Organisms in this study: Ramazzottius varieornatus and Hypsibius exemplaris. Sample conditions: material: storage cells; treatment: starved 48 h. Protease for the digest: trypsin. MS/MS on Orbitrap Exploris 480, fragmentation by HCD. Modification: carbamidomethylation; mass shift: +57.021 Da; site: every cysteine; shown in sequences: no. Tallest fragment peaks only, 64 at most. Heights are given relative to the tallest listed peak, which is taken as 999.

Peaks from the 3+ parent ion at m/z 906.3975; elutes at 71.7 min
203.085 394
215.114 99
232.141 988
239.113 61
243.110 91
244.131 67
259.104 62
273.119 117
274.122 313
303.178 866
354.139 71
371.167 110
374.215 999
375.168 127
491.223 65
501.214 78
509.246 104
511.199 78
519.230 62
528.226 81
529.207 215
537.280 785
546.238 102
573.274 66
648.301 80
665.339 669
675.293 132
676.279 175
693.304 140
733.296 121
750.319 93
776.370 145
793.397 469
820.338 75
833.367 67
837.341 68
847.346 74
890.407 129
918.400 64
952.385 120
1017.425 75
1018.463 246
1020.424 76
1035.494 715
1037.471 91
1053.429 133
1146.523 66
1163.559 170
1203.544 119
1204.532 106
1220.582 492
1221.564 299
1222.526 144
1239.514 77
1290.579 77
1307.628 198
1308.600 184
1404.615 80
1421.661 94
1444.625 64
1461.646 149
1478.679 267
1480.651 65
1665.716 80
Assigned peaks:
mz,ion
232.141,y2+
303.178,y3+
374.215,y4+
537.280,y5+
665.339,y6+
793.397,y7+
1035.494,y9+
1163.559,y10+
1220.582,y11+
1421.661,y13+
1478.679,y14+
1222.526,y23++
203.085,b2+
274.122,b3+
375.168,b4+
546.238,b6+
693.304,b7+
750.319,b8+
952.385,b10+
1053.429,b11+
1239.514,b12+
215.114,y2-NH3+
776.370,y7-NH3+
890.407,y8-NH3+
1018.463,y9-NH3+
1146.523,y10-NH3+
1203.544,y11-NH3+
1290.579,y12-NH3+
1404.615,y13-NH3+
1461.646,y14-NH3+
528.226,b6-H2O+
529.207,b6-NH3+
675.293,b7-H2O+
676.279,b7-NH3+
733.296,b8-NH3+
820.338,b9-NH3+
243.110,internal QN
244.131,internal AAT
259.104,internal GNS
273.119,internal TGN
371.167,internal QQN
491.223,internal QQYA
Proposed sequence: MAATGNFGSDTWGNSGQQNQQYAAGR, 0.99
Theoretical neutral mass: 2716.1684 Da | Mass error: +0.8 ppm | Intensity explained: 83% | Cleavages seen: 19 of 25 | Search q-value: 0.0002 | Protein: Uncharacterized protein (RvY_15624-1, A0A1D1VWR4) | Protein's organism: Ramazzottius varieornatus | Order not fixed by the main ion series: M1-A2, G5-N6, S9-D10, N14-S15, Q18-N19, G25-R26